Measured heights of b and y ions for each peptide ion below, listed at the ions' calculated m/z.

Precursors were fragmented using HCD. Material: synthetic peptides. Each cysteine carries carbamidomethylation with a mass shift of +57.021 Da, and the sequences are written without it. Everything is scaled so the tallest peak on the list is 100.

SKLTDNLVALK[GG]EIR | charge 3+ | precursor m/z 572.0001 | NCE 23
<pre>
175.1190: 15% [y1];
216.1343: 22% [b2];
288.2030: 20% [y2];
329.2183: 5% [b3];
330.1954: 6% [y4^2];
386.7374: 23% [y5^2];
417.2456: 26% [y3];
422.2560: 61% [y6^2];
430.2660: 2% [b4];
436.2478: 20% [b8^2];
528.3084: 8% [b10^2];
545.2930: 8% [b5];
585.3537: 10% [y9^2];
642.8671: 4% [y10^2];
649.3774: 7% [b11^2];
659.3835: 46% [y4];
693.3910: 17% [y11^2];
713.8986: 12% [b12^2];
749.9330: 53% [y12^2];
772.4199: 68% [b7];
843.5047: 100% [y6];
871.4883: 25% [b8];
942.5255: 32% [b9];
1055.6095: 8% [b10]
</pre>

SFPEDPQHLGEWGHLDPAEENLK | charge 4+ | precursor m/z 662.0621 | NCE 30
<pre>
147.1128: 13% [y1];
235.1077: 23% [b2];
260.1969: 7% [y2];
374.2398: 2% [y3];
400.7111: 13% [y7^2];
503.2824: 4% [y4];
583.2960: 8% [y10^2];
611.8068: 7% [y11^2];
615.6357: 2% [y16^3];
632.3250: 3% [y5];
690.6729: 28% [y18^3];
703.3621: 3% [y6];
704.8464: 9% [y12^2];
729.0151: 15% [y19^3];
772.0294: 12% [y20^3];
797.8784: 27% [y14^2];
800.4149: 62% [y7];
804.3802: 100% [y21^3];
854.4205: 14% [y15^2];
915.4418: 24% [y8];
922.9500: 9% [y16^2];
1028.5259: 13% [y9];
1035.5056: 18% [y18^2];
1093.0190: 4% [y19^2]
</pre>

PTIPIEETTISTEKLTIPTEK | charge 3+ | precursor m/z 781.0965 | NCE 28
<pre>
147.1128: 4% [y1];
199.1077: 26% [b2];
276.1554: 3% [y2];
312.1918: 9% [b3];
474.2558: 28% [y4];
587.3399: 3% [y5];
623.8481: 2% [y11^2];
688.3876: 6% [y6];
801.4716: 3% [y7];
845.9591: 6% [y15^2];
910.4804: 9% [y16^2];
929.5666: 3% [y8];
934.5168: 6% [b17^2];
967.0224: 8% [y17^2];
1015.5488: 100% [y18^2];
1072.0908: 10% [y19^2];
1159.6569: 2% [y10];
1246.6890: 8% [y11];
1359.7729: 3% [y12];
1460.8207: 2% [y13];
1690.9109: 1% [y15]
</pre>

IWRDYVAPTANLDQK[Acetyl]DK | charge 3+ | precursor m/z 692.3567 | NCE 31
<pre>
147.1128: 4% [y1];
262.1397: 6% [y2];
367.6847: 1% [b5^2];
432.2453: 12% [y3];
451.7325: 2% [y7^2];
452.7374: 2% [b7^2];
456.2718: 1% [b3];
501.2638: 3% [b8^2];
551.7877: 3% [b9^2];
560.3038: 16% [y4];
571.2987: 5% [b4];
586.3013: 26% [y10^2];
587.3062: 2% [b10^2];
621.8199: 2% [y11^2];
644.3276: 1% [b11^2];
675.3308: 44% [y5];
700.8697: 3% [b12^2];
734.3621: 14% [b5];
788.4149: 21% [y6];
833.4304: 37% [b6];
902.4578: 32% [y7];
904.4676: 100% [b7];
973.4949: 24% [y8];
1074.5426: 17% [y9];
1102.5680: 5% [b9];
1171.5953: 16% [y10];
1173.6051: 5% [b10];
1242.6324: 2% [y11];
1287.6481: 5% [b11]
</pre>

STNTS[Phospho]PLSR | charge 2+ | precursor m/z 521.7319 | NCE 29
<pre>
175.1190: 25% [y1];
189.0870: 60% [b2];
262.1510: 16% [y2];
404.1776: 7% [b4];
427.6920: 16% [y7^2];
472.2878: 100% [y4];
639.2862: 30% [y5];
740.3339: 45% [y6];
854.3768: 59% [y7]
</pre>

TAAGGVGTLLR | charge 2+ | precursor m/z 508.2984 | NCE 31
<pre>
173.0921: 67% [b2];
175.1190: 10% [y1];
244.1292: 13% [b3];
288.2030: 4% [y2];
301.1506: 3% [b4];
358.1721: 4% [b5];
386.7374: 1% [y8^2];
401.2871: 4% [y3];
422.2560: 3% [y9^2];
457.2405: 2% [b6];
502.3347: 8% [y4];
559.3562: 73% [y5];
658.4246: 14% [y6];
715.4461: 27% [y7];
772.4676: 75% [y8];
843.5047: 100% [y9];
914.5418: 4% [y10]
</pre>